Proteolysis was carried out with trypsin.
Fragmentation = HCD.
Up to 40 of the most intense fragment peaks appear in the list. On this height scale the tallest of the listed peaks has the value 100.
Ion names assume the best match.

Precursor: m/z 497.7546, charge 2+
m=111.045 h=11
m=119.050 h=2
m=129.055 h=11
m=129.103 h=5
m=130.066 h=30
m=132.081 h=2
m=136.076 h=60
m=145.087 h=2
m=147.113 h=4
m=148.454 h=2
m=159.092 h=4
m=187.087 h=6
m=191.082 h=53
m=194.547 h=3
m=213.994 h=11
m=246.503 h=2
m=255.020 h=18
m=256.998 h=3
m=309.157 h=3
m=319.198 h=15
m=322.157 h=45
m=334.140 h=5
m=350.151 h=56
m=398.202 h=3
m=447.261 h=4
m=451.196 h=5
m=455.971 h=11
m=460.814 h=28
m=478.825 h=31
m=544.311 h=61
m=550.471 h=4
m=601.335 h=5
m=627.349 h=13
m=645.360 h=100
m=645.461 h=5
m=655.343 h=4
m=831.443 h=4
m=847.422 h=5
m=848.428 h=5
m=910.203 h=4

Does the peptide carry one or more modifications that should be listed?
Modifications to report: none.

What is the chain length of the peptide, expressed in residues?
A total of 8 residues.

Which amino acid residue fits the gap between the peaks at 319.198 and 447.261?
The observed gap, 128.063, agrees with the residue mass of glutamine (Q), 128.059.

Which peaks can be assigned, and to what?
{"y1-H2O": 129.103, "immonium Y": 136.076, "y1": 147.113, "immonium W": 159.092, "y3": 319.198, "a2": 322.157, "b2": 350.151, "int PQTA": 398.202, "y4": 447.261, "b3": 451.196, "y5": 544.311, "y6-H2O": 627.349, "y6": 645.360, "y7": 831.443}

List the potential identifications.
YWTPQTAK
Reliability: 0.99